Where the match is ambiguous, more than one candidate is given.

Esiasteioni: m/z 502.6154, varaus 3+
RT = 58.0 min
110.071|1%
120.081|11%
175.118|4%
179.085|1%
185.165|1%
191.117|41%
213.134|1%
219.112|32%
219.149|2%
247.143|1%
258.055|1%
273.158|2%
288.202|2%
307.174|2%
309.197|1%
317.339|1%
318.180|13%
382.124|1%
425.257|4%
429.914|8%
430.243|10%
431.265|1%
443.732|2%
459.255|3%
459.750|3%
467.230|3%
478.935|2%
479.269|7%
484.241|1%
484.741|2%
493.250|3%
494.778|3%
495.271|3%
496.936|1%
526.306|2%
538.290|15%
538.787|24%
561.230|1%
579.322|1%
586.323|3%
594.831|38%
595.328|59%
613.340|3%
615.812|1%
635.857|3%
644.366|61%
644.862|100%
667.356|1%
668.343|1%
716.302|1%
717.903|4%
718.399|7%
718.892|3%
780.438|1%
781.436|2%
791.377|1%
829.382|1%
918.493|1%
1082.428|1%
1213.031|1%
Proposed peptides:
#1 AFVLSAHLNQHLR - 0.99
Elemental formula: C68H108N22O17; Error: -1.3 ppm; Bond coverage: 11 of 12
Ion assignments: y1 175.118, y2 288.202, y3 425.257, y3(2+) 213.134, y5 667.356, y6 780.438, y7(2+) 459.255, y8(2+) 494.778, y9(2+) 538.290, y10(2+) 594.831, y11(2+) 644.366, y11(3+) 429.914, y12(2+) 717.903, y12(3+) 478.935, b2 219.112, b3 318.180, b4 431.265, y10-NH3(2+) 586.323, y11-NH3(2+) 635.857, a2 191.117, prec-NH3(3+) 496.936, internal-FV-CO 219.149, internal-FV 247.143, internal-HLNQ 493.250, imm H 110.071, imm F 120.081, y12(2+)+i 718.399

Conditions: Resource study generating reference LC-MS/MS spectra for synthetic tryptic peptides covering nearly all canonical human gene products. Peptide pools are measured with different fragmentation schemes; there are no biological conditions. Conditions of this sample: run type: standard. Fragmented by HCD. Sample: chemically synthesised peptides.